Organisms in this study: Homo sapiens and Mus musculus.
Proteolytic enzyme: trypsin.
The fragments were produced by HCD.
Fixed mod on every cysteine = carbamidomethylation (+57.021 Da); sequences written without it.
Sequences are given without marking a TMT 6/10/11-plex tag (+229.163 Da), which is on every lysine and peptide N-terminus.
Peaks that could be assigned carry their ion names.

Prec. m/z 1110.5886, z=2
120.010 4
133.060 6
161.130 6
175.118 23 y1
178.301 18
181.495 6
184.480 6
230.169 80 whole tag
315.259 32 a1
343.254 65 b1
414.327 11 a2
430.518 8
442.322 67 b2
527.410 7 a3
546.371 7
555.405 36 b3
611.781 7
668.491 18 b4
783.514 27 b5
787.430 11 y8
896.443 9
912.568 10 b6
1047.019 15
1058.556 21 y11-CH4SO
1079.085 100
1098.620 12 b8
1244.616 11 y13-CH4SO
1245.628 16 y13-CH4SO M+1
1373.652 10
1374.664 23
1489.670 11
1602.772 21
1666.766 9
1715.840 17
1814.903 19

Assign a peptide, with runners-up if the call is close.
IVILDEADSM[Oxidation]TSAAQAALR
Reliability: near certain, 99%
Also possible: nothing close

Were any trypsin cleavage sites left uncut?
No, none.

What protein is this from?
Replication factor C subunit 4 (RFC4, P35249, Homo sapiens), residues 146 to 164 (not unique: other genes encoding it, 1).